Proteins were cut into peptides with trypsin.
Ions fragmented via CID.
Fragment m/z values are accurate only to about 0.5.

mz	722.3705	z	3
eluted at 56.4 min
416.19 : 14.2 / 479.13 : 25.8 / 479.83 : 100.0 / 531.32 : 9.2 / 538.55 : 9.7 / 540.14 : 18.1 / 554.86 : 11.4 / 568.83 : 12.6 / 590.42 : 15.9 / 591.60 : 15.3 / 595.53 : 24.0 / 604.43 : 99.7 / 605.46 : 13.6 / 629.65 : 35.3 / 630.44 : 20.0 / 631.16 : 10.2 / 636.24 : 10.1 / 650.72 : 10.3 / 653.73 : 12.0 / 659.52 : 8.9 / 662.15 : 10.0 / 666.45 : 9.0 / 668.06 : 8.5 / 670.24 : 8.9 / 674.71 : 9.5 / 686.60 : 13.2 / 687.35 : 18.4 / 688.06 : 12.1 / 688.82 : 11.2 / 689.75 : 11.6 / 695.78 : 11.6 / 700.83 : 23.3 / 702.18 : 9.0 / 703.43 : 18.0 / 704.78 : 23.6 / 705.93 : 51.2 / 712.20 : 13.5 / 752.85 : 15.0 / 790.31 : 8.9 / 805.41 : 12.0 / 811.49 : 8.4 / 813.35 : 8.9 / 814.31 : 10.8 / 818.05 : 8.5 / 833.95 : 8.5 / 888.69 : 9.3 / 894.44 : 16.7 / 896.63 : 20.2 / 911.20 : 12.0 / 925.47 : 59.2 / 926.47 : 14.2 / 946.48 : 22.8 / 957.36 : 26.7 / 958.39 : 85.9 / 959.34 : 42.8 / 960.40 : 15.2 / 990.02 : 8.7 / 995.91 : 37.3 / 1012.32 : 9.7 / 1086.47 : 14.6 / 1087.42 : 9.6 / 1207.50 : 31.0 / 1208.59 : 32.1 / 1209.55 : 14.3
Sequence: GGLHTVAVMNVGAPAAGMN[Deamidated]AAVR [very strong]
Precursor mass error: +0.7 ppm; Explained intensity: 41%; Bond coverage: 12 of 22; Neutral mass: 2164.090 Da; Residues whose order the peaks leave open: G1-A7, V8-M9, N10-V11, P14-A15, A16-G17
Peaks accounted for: 416.19 = y4, 531.32 = y5, 662.15 = y6, 790.31 = y8, 958.39 = y10, 479.83 = y10(2+), 1086.47 = y12, 650.72 = y14(2+), 636.24 = b7, 568.83 = b12(2+), 1207.50 = b13, 604.43 = b13(2+), 818.05 = b18(2+), 911.20 = b20(2+), 946.48 = b21(2+), 995.91 = b22(2+), 959.34 = y10 M+1, 1087.42 = y12 M+1